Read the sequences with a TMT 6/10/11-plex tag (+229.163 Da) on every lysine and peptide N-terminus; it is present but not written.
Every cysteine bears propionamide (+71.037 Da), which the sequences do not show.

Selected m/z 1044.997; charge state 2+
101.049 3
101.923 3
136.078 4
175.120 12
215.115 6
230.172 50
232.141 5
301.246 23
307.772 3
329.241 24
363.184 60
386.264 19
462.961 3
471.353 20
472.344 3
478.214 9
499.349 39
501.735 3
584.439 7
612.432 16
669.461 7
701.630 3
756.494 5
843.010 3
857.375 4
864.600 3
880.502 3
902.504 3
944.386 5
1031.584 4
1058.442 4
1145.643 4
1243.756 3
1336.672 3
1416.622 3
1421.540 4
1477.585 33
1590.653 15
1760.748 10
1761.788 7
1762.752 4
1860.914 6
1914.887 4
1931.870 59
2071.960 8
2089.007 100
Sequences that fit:
* VGLIGSCTNSSYEDMGR: 0.99
Formula: C83[13C]4H142N23[15N]O31S2 | Share of listed intensity explained: 78% | Cleavages seen: 12 of 16 | Source protein: Aconitate hydratase, mitochondrial (Aco2, Q99KI0) | Order not fixed by the main ion series: C7-T8, S10-E13
Ions assigned: {"2089.007": "p", "363.184": "y3", "230.172": "intact tag", "499.349": "b3", "1477.585": "y13", "329.241": "b1", "301.246": "a1", "471.353": "a3", "386.264": "b2", "612.432": "b4", "1590.653": "y14", "175.120": "y1", "1760.748": "y16", "478.214": "y4", "584.439": "a4", "669.461": "b5", "215.115": "y2-NH3", "232.141": "y2", "944.386": "y8", "756.494": "b6", "136.078": "Imm-Y", "1031.584": "b8", "1145.643": "b9", "1914.887": "b16", "1058.442": "y9"}

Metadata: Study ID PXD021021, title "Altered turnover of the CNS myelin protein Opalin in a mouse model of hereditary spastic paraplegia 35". organism=Mus musculus. The study asks how loss of fatty acid 2-hydroxylase (FA2H), the cause of spastic paraplegia 35, changes the protein make-up of central nervous system myelin. Brain myelin from wild-type and FA2H knockout mice aged 6, 13 and 17 months was compared by TMT-labelled quantitative proteomics. Conditions of this sample: material: brain myelin; mixed conditions: wild type and FA2H knockout at 6, 13 and 17 months. The peptides come from proteins digested with trypsin. Acquisition instrument: LTQ Orbitrap Velos. Multiply charged fragments may be listed at their singly charged m/z, since the data were charge-deconvoluted.